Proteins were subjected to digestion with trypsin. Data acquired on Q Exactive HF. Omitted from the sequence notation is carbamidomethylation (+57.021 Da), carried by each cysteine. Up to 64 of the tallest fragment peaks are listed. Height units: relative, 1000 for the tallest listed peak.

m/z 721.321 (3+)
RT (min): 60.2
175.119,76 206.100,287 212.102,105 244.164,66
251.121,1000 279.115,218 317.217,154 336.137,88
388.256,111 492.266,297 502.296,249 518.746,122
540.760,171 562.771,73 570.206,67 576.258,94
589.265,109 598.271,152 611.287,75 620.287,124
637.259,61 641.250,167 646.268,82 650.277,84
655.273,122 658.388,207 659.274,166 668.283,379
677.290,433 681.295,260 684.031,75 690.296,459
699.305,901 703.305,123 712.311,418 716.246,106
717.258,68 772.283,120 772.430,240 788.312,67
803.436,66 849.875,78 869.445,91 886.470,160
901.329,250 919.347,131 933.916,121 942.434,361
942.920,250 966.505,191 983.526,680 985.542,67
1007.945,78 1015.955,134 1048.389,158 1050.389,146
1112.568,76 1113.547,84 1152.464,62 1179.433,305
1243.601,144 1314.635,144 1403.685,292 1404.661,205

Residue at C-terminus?
Residue: lysine (K).

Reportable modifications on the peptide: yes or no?
Modifications to report: none.

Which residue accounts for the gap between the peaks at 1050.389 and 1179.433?
The gap amounts to 129.044; the matching residue is glutamate (E) at residue mass 129.043.

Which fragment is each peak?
[(251.121, "a2"), (983.526, "y10"), (942.434, "y18++"), (1179.433, "b10"), (492.266, "y10++"), (901.329, "b8-H2O"), (502.296, "y5"), (772.430, "y8"), (279.115, "b2"), (658.388, "y7"), (966.505, "y10-NH3"), (886.470, "y9"), (317.217, "y3"), (1050.389, "b9"), (1314.635, "y13"), (1243.601, "y12"), (1015.955, "y19++"), (919.347, "b8"), (933.916, "y18-NH3++"), (772.283, "b14-H2O++"), (388.256, "y4"), (212.102, "int(PN)"), (869.445, "y9-NH3"), (336.137, "b3"), (849.875, "y16++"), (1112.568, "y11")]

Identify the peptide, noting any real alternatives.
  MFGQSCHAMEPNNGVNAGIK (confidence 99%)

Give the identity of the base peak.
m/z: 251.121 | Ion: a2 | Description: the first 2 residues (MF), charge 1+, minus CO

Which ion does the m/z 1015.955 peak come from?
m/z 1015.955 is identified as y19++, representing the last 19 residues (FGQSCHAMEPNNGVNAGIK), charge 2+.

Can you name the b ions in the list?
b2, b3, b8, b9 and b10.